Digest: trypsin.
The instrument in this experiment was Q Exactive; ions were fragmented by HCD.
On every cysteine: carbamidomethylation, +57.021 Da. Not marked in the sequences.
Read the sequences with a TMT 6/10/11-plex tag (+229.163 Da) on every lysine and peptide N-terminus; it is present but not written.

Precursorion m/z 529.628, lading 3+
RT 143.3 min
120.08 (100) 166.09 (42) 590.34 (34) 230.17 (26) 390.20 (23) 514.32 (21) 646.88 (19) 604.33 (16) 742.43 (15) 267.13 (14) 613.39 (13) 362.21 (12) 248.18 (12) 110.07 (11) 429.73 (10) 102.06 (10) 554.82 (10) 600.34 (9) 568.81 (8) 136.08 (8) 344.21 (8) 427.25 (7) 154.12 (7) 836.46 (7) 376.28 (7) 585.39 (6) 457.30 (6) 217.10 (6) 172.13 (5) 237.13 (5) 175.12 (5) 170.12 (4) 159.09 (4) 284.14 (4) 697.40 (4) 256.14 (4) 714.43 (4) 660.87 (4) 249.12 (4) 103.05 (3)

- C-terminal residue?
  Phenylalanine (F).

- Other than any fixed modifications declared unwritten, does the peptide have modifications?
  No, none.

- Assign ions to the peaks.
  {"y1": 166.09, "y2": 267.13, "b1": 390.20, "b3": 600.34, "b5++": 427.25, "b7++": 568.81, "b8++": 604.33, "b9++": 660.87, "y2-H2O": 249.12, "y10-H2O++": 590.34, "b5-NH3": 836.46, "a1": 362.21, "PW-CO internal": 256.14, "PW internal": 284.14, "F immonium": 120.08, "W immonium": 159.09, "cleaved tag": 230.17}

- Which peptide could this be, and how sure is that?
  CPLPRPWALTF (confidence 99%)